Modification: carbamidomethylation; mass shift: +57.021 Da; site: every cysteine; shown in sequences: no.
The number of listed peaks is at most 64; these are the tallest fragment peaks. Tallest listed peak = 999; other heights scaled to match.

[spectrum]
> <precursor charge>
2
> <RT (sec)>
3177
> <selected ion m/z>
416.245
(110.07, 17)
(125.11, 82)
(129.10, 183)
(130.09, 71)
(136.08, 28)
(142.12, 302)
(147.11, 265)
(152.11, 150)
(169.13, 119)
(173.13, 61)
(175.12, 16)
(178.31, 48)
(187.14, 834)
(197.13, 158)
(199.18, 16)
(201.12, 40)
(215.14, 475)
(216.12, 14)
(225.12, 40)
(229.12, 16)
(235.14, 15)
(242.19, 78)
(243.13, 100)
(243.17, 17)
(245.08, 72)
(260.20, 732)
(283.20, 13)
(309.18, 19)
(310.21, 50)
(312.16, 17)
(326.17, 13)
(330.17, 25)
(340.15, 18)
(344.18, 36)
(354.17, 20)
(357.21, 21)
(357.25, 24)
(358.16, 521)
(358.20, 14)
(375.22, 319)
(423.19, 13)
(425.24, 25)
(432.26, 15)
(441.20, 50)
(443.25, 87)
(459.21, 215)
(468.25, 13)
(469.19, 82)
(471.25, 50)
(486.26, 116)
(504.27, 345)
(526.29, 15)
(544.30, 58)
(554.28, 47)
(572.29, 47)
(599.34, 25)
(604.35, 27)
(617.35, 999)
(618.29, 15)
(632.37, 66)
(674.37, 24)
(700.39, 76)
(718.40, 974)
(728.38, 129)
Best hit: LTLEDLK
P(correct): 50%
Alternatives: LTIEDLK - 50%
Precursor neutral mass: 830.475 Da
Marked peaks, assuming the first:
129.10  y1-H2O
130.09  y1-NH3
147.11  y1
187.14  a2
197.13  b2-H2O
201.12  int. DL-CO
215.14  b2
225.12  int. LE-H2O
229.12  int. DL
242.19  y2-H2O
243.13  int. LE
243.17  y2-NH3
245.08  int. ED
260.20  y2
309.18  y5++
310.21  b3-H2O
326.17  int. TLE-H2O
340.15  int. LED-H2O
344.18  int. TLE
357.21  y3-H2O
358.16  int. LED
358.20  y3-NH3
375.22  y3
459.21  int. TLED
471.25  int. LEDL
486.26  y4-H2O
504.27  y4
544.30  a5
554.28  b5-H2O
572.29  b5
599.34  y5-H2O
617.35  y5
700.39  y6-H2O
718.40  y6

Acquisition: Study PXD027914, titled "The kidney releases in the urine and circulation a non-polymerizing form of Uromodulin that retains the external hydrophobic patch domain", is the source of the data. The sample under study is from Homo sapiens. The sample: method: Orbitrap Fusion Lumos, trypsin digest, EThcD. Proteolytic enzyme: trypsin. How were the ions fragmented? By HCD.